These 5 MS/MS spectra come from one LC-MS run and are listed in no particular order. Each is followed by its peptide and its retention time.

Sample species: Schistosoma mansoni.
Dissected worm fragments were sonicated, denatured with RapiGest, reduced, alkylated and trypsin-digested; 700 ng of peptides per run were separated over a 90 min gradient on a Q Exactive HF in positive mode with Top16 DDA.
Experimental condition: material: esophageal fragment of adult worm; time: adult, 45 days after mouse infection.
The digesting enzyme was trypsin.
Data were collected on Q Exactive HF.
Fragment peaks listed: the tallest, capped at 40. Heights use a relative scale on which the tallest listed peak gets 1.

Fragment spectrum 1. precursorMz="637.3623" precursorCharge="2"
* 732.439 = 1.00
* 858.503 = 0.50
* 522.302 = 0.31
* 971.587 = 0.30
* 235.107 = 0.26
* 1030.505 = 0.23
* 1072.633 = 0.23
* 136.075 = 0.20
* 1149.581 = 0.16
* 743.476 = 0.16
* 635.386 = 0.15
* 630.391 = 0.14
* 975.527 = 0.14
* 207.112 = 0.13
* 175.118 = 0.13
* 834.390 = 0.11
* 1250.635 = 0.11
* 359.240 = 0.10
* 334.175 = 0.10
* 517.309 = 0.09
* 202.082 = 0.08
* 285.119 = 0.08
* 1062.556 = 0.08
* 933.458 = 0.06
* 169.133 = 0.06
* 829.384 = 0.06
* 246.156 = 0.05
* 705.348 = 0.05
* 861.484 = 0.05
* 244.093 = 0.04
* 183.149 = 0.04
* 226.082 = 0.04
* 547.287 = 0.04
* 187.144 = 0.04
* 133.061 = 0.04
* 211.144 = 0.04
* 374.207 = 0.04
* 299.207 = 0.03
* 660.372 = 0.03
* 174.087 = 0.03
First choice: NSTIDLIQTLR
Posterior probability: 0.90
Peak labels:
* 732.439 = 1.00 [n/a]
* 858.503 = 0.50 [y7]
* 522.302 = 0.31 [n/a]
* 971.587 = 0.30 [y8]
* 235.107 = 0.26 [n/a]
* 1030.505 = 0.23 [n/a]
* 1072.633 = 0.23 [y9]
* 136.075 = 0.20 [n/a]
* 1149.581 = 0.16 [n/a]
* 743.476 = 0.16 [y6]
* 635.386 = 0.15 [n/a]
* 630.391 = 0.14 [y5]
* 975.527 = 0.14 [n/a]
* 207.112 = 0.13 [n/a]
* 175.118 = 0.13 [y1]
* 834.390 = 0.11 [n/a]
* 1250.635 = 0.11 [n/a]
* 359.240 = 0.10 [n/a]
* 334.175 = 0.10 [n/a]
* 517.309 = 0.09 [y4]
* 202.082 = 0.08 [b2]
* 285.119 = 0.08 [b3-H2O]
* 1062.556 = 0.08 [n/a]
* 933.458 = 0.06 [n/a]
* 169.133 = 0.06 [n/a]
* 829.384 = 0.06 [n/a]
* 246.156 = 0.05 [n/a]
* 705.348 = 0.05 [n/a]
* 861.484 = 0.05 [n/a]
* 244.093 = 0.04 [n/a]
* 183.149 = 0.04 [n/a]
* 226.082 = 0.04 [n/a]
* 547.287 = 0.04 [n/a]
* 187.144 = 0.04 [n/a]
* 133.061 = 0.04 [n/a]
* 211.144 = 0.04 [n/a]
* 374.207 = 0.04 [n/a]
* 299.207 = 0.03 [n/a]
* 660.372 = 0.03 [n/a]
* 174.087 = 0.03 [a2]
Recorded at 59.4 min

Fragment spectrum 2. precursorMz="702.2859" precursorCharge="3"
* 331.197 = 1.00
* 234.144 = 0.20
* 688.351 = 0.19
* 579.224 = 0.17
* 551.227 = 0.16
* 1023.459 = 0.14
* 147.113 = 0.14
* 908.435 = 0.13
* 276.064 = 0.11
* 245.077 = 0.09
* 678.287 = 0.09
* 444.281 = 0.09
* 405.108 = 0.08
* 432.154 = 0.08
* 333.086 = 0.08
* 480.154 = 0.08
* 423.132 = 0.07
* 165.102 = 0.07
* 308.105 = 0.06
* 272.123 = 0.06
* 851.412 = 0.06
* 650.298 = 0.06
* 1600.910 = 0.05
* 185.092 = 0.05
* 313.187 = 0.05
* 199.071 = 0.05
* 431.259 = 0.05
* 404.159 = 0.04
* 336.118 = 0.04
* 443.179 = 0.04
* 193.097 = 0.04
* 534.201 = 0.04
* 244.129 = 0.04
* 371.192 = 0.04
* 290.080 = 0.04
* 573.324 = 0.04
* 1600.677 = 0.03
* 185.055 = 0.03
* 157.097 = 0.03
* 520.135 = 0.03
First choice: FC(+57.02)DGVVDC(+57.02)EDGYDEIPSK
Posterior probability: 0.99
Peak labels:
* 331.197 = 1.00 [y3]
* 234.144 = 0.20 [y2]
* 688.351 = 0.19 [y6]
* 579.224 = 0.17 [b5]
* 551.227 = 0.16 [a5]
* 1023.459 = 0.14 [y9]
* 147.113 = 0.14 [y1]
* 908.435 = 0.13 [y8]
* 276.064 = 0.11 [int C(+57.02)D]
* 245.077 = 0.09 [int ED]
* 678.287 = 0.09 [b6]
* 444.281 = 0.09 [y4]
* 405.108 = 0.08 [int DC(+57.02)E]
* 432.154 = 0.08 [int C(+57.02)DGV]
* 333.086 = 0.08 [int C(+57.02)DG]
* 480.154 = 0.08 [b4]
* 423.132 = 0.07 [b3]
* 165.102 = 0.07 [n/a]
* 308.105 = 0.06 [b2]
* 272.123 = 0.06 [int DGV]
* 851.412 = 0.06 [y7]
* 650.298 = 0.06 [a6]
* 1600.910 = 0.05 [n/a]
* 185.092 = 0.05 [int PS]
* 313.187 = 0.05 [y3-H2O]
* 199.071 = 0.05 [n/a]
* 431.259 = 0.05 [n/a]
* 404.159 = 0.04 [n/a]
* 336.118 = 0.04 [int DGY]
* 443.179 = 0.04 [n/a]
* 193.097 = 0.04 [n/a]
* 534.201 = 0.04 [n/a]
* 244.129 = 0.04 [n/a]
* 371.192 = 0.04 [int DGVV]
* 290.080 = 0.04 [int C(+57.02)E]
* 573.324 = 0.04 [y5]
* 1600.677 = 0.03 [n/a]
* 185.055 = 0.03 [n/a]
* 157.097 = 0.03 [y3-H2O 2+]
* 520.135 = 0.03 [int DC(+57.02)ED]
Recorded at 52.4 min

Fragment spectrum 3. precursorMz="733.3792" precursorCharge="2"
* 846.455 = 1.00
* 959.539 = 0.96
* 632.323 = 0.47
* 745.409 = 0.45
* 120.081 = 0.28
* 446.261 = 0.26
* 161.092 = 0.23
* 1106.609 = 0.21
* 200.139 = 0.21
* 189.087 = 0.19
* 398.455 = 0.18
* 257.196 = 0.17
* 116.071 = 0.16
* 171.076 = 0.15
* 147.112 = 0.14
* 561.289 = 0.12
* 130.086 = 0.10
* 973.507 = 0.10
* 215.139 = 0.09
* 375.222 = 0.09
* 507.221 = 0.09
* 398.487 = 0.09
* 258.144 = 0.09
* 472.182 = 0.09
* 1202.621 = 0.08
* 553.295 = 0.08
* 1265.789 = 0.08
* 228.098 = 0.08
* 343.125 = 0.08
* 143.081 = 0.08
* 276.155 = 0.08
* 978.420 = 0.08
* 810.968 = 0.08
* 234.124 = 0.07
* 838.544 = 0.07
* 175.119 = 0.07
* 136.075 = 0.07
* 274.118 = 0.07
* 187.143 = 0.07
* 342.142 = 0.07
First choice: STGNFLTLADAVEK
Posterior probability: 0.99
Peak labels:
* 846.455 = 1.00 [y8]
* 959.539 = 0.96 [y9]
* 632.323 = 0.47 [y6]
* 745.409 = 0.45 [y7]
* 120.081 = 0.28 [imm. F]
* 446.261 = 0.26 [y4]
* 161.092 = 0.23 [a2]
* 1106.609 = 0.21 [y10]
* 200.139 = 0.21 [n/a]
* 189.087 = 0.19 [b2]
* 398.455 = 0.18 [n/a]
* 257.196 = 0.17 [n/a]
* 116.071 = 0.16 [n/a]
* 171.076 = 0.15 [b2-H2O]
* 147.112 = 0.14 [y1]
* 561.289 = 0.12 [y5]
* 130.086 = 0.10 [y1-NH3]
* 973.507 = 0.10 [n/a]
* 215.139 = 0.09 [int LT]
* 375.222 = 0.09 [y3]
* 507.221 = 0.09 [b5]
* 398.487 = 0.09 [n/a]
* 258.144 = 0.09 [y2-H2O]
* 472.182 = 0.09 [n/a]
* 1202.621 = 0.08 [n/a]
* 553.295 = 0.08 [n/a]
* 1265.789 = 0.08 [n/a]
* 228.098 = 0.08 [b3-H2O]
* 343.125 = 0.08 [b4-NH3]
* 143.081 = 0.08 [n/a]
* 276.155 = 0.08 [y2]
* 978.420 = 0.08 [n/a]
* 810.968 = 0.08 [n/a]
* 234.124 = 0.07 [n/a]
* 838.544 = 0.07 [n/a]
* 175.119 = 0.07 [n/a]
* 136.075 = 0.07 [n/a]
* 274.118 = 0.07 [n/a]
* 187.143 = 0.07 [int LT-CO]
* 342.142 = 0.07 [b4-H2O]
Recorded at 61.9 min

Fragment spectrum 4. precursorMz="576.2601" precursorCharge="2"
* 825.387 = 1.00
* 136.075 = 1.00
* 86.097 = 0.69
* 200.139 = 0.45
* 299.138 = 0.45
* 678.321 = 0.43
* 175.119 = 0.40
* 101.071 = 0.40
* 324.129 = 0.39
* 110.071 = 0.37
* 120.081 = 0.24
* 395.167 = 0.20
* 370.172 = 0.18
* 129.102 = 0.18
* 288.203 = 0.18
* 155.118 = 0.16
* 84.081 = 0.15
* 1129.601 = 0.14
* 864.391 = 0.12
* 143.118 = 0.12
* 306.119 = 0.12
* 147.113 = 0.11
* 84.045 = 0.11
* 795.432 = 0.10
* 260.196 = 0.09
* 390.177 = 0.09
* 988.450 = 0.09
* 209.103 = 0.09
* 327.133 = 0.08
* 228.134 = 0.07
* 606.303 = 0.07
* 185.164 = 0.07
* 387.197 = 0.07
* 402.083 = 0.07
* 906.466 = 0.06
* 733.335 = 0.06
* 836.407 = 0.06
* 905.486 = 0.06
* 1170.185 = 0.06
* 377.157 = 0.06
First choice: YYFGYAPDR
Posterior probability: 0.99
Peak labels:
* 825.387 = 1.00 [y7]
* 136.075 = 1.00 [imm. Y]
* 86.097 = 0.69 [n/a]
* 200.139 = 0.45 [n/a]
* 299.138 = 0.45 [a2]
* 678.321 = 0.43 [y6]
* 175.119 = 0.40 [y1]
* 101.071 = 0.40 [n/a]
* 324.129 = 0.39 [n/a]
* 110.071 = 0.37 [n/a]
* 120.081 = 0.24 [imm. F]
* 395.167 = 0.20 [n/a]
* 370.172 = 0.18 [y3-NH3]
* 129.102 = 0.18 [n/a]
* 288.203 = 0.18 [n/a]
* 155.118 = 0.16 [n/a]
* 84.081 = 0.15 [n/a]
* 1129.601 = 0.14 [n/a]
* 864.391 = 0.12 [n/a]
* 143.118 = 0.12 [n/a]
* 306.119 = 0.12 [n/a]
* 147.113 = 0.11 [n/a]
* 84.045 = 0.11 [n/a]
* 795.432 = 0.10 [n/a]
* 260.196 = 0.09 [n/a]
* 390.177 = 0.09 [n/a]
* 988.450 = 0.09 [y8]
* 209.103 = 0.09 [n/a]
* 327.133 = 0.08 [b2]
* 228.134 = 0.07 [n/a]
* 606.303 = 0.07 [n/a]
* 185.164 = 0.07 [n/a]
* 387.197 = 0.07 [y3]
* 402.083 = 0.07 [n/a]
* 906.466 = 0.06 [n/a]
* 733.335 = 0.06 [n/a]
* 836.407 = 0.06 [n/a]
* 905.486 = 0.06 [n/a]
* 1170.185 = 0.06 [n/a]
* 377.157 = 0.06 [n/a]
Recorded at 48.4 min

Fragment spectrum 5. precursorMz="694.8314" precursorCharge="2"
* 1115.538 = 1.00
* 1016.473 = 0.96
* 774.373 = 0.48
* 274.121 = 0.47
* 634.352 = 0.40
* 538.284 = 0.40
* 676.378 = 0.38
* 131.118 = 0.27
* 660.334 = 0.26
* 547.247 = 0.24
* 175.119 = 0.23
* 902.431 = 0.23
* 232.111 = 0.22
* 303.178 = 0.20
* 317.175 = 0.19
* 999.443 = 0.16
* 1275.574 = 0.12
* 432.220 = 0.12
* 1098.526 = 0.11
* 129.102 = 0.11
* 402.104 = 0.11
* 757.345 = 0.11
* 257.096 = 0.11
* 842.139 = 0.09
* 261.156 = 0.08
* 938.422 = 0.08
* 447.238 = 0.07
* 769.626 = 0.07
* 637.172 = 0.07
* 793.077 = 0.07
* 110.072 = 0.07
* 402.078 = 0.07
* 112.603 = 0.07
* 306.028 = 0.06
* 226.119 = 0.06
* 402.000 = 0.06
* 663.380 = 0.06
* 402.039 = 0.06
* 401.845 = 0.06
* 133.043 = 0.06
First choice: IC(+57.02)VNQNLDEQR
Posterior probability: 0.99
Peak labels:
* 1115.538 = 1.00 [y9]
* 1016.473 = 0.96 [y8]
* 774.373 = 0.48 [y6]
* 274.121 = 0.47 [b2]
* 634.352 = 0.40 [n/a]
* 538.284 = 0.40 [n/a]
* 676.378 = 0.38 [n/a]
* 131.118 = 0.27 [n/a]
* 660.334 = 0.26 [y5]
* 547.247 = 0.24 [y4]
* 175.119 = 0.23 [y1]
* 902.431 = 0.23 [y7]
* 232.111 = 0.22 [n/a]
* 303.178 = 0.20 [y2]
* 317.175 = 0.19 [n/a]
* 999.443 = 0.16 [y8-NH3]
* 1275.574 = 0.12 [y10]
* 432.220 = 0.12 [y3]
* 1098.526 = 0.11 [n/a]
* 129.102 = 0.11 [n/a]
* 402.104 = 0.11 [n/a]
* 757.345 = 0.11 [y6-NH3]
* 257.096 = 0.11 [n/a]
* 842.139 = 0.09 [n/a]
* 261.156 = 0.08 [n/a]
* 938.422 = 0.08 [n/a]
* 447.238 = 0.07 [n/a]
* 769.626 = 0.07 [n/a]
* 637.172 = 0.07 [n/a]
* 793.077 = 0.07 [n/a]
* 110.072 = 0.07 [n/a]
* 402.078 = 0.07 [n/a]
* 112.603 = 0.07 [n/a]
* 306.028 = 0.06 [n/a]
* 226.119 = 0.06 [n/a]
* 402.000 = 0.06 [n/a]
* 663.380 = 0.06 [n/a]
* 402.039 = 0.06 [n/a]
* 401.845 = 0.06 [n/a]
* 133.043 = 0.06 [imm. C(cam)]
Recorded at 33.4 min